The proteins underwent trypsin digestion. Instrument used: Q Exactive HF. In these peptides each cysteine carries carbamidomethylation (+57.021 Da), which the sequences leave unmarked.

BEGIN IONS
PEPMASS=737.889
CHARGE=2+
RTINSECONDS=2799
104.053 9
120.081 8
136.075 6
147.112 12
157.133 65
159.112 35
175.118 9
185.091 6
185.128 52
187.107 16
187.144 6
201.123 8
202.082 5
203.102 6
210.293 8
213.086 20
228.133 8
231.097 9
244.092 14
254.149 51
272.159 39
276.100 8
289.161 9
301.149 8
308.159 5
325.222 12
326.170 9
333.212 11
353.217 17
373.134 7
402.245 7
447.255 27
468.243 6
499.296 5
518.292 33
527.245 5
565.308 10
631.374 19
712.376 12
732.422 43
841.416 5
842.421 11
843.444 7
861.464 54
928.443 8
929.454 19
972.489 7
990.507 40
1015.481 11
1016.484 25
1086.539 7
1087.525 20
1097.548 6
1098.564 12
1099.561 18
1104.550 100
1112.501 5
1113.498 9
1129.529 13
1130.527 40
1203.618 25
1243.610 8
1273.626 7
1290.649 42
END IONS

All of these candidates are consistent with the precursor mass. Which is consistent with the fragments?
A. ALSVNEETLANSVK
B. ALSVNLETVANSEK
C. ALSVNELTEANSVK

Answer: A, ALSVNEETLANSVK.

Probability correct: 0.99
Fragment matches: 147.11 y1, 157.13 a2, 159.11 int. SV-CO, 185.13 b2, 187.11 int. SV, 201.12 int. LS, 202.08 int. NS, 203.10 int. ET-CO, 213.09 int. ET-H2O, 231.10 int. ET, 244.09 int. NE, 254.15 b3-H2O, 272.16 b3, 301.15 int. SVN, 333.21 y3, 353.22 b4-H2O, 373.13 int. NEE, 447.26 y4, 468.24 b5-NH3, 518.29 y5, 631.37 y6, 732.42 y7, 861.46 y8, 972.49 y9-H2O, 990.51 y9, 1086.54 y10-H2O, 1087.53 y10-NH3, 1104.55 y10, 1203.62 y11, 1273.63 y12-NH3, 1290.65 y12